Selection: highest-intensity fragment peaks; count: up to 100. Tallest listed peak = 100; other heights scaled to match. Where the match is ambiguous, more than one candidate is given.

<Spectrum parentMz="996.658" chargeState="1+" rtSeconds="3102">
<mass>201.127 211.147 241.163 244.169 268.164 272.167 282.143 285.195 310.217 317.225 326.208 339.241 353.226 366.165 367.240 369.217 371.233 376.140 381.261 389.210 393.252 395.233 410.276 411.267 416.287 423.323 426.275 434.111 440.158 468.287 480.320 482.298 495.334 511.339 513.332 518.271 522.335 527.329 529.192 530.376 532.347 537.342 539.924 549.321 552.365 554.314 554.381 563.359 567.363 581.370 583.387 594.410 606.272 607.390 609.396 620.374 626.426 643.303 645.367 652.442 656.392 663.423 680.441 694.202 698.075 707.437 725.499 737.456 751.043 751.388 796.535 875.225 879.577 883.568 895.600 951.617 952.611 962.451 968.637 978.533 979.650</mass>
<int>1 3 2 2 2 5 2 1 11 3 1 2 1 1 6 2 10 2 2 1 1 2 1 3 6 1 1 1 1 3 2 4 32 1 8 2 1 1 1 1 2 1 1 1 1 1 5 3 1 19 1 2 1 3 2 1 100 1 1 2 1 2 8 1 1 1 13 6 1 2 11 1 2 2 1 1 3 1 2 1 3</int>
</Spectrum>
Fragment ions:
317.23 → y3
416.29 → y4
626.43 → y6
725.50 → y7
796.54 → y8
895.60 → y9
201.13 → b2
272.17 → b3
371.23 → b4
468.29 → b5
581.37 → b6
680.44 → b7
737.46 → b8
609.40 → y6-NH3
563.36 → b6-H2O
244.17 → a3
652.44 → a7
979.65 → parent-NH3
211.15 → PL internal
268.16 → AVP internal
285.20 → VGK internal
310.22 → VPL internal
367.24 → VAVP internal
495.33 → PLVGK internal
Interpretation: TVAVPLVGKL
Estimated probability: 99%
Also possible: nothing close
Chemical formula: C47H85N11O12; Matched intensity: 72%; Backbone bonds with an ion: 8 of 9; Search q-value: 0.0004; Measured neutral mass: 995.651 Da; Residues the ladder does not order: K9-L10

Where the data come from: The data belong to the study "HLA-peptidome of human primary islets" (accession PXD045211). The sample originates from Homo sapiens. The sample: material: pancreatic islets; clinical group: non-diabetic donor; treatment: none (untreated); extract: HLA class I-bound peptides (W6/32 immunoprecipitation). These peptides were analyzed without prior protease digestion. MS used: timsTOF SCP.